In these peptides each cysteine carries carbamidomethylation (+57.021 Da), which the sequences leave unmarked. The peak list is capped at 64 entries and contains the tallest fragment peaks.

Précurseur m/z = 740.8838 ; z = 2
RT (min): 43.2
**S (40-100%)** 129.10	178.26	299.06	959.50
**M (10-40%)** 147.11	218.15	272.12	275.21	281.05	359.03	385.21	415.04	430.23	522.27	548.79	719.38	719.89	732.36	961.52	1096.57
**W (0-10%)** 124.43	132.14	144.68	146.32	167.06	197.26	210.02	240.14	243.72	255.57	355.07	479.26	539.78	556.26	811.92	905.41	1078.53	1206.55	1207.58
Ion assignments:
- y1 +K, 147.11
- y2 +K, 275.21
- y8, 959.50
- y9 +H, 1096.57
- y9^2, 548.79
- b2 +[Carbamyl]-DL, 272.12
- b3 +L, 385.21
- b4 +H, 522.27
- b10, 1206.55
- y1-H2O, 129.10
- y9-H2O, 1078.53
- y9-H2O^2, 539.78
- prec-NH3^2, 732.36
- int PSLEE, 556.26
Assignment: [Carbamyl]-DLLHPSLEEEKK
Reliability: 25%
Neutral mass: 1479.753 Da

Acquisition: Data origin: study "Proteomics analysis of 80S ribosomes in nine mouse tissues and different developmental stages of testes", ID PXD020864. Sampled organism(s): Mus musculus. Recorded for this sample: material: liver; time: adult; extract: 80S ribosome (monosome) proteins. Protein cleavage by trypsin. Setup: Orbitrap Fusion Lumos, HCD.